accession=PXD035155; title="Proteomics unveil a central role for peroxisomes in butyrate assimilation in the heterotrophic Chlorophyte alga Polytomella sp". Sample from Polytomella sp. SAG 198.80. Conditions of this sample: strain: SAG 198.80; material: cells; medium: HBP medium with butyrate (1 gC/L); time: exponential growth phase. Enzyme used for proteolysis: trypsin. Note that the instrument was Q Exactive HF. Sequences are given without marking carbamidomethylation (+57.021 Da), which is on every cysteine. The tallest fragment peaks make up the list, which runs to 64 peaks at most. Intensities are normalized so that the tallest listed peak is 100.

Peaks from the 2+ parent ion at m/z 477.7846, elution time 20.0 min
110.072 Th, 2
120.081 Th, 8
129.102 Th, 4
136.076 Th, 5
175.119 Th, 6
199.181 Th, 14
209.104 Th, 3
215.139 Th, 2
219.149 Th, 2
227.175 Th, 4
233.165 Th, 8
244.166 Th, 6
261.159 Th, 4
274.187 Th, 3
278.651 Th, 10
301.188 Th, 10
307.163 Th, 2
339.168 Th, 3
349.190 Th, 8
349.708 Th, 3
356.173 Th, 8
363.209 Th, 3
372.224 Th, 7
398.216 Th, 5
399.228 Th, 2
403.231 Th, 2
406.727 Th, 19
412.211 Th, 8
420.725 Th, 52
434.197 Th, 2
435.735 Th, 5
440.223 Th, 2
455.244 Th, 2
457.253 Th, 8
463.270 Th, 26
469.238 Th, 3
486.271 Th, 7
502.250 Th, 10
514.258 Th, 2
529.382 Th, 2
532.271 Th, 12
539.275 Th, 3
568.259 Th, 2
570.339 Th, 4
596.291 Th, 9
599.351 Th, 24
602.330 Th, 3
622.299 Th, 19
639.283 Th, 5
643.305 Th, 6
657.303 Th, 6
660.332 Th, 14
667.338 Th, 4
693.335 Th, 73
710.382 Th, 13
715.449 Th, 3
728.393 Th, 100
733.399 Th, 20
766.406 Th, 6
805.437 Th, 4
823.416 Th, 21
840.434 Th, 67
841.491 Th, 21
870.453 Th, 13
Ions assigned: y2 = 244.17 | y3 = 301.19 | y4 = 372.22 | y5 = 486.27 | y6 = 599.35 | y7 = 728.39 | b2 = 227.18 | y1-H2O = 129.10 | y5-NH3 = 469.24 | y7-H2O = 710.38 | a2 = 199.18
Top candidate: LLELNAGPK
Est. probability: 0.99
Calculated mass: 953.5546 Da; Mass error: +0.1 ppm; Intensity explained: 26%; Cleavages seen: 6 of 8; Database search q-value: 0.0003; Protein: Coatomer alpha subunit C-terminal domain-containing protein (PPAR00522_LOCUS9745, A0A7S0UZ70); Position in protein: 204-212; Precursor neutral mass: 953.555 Da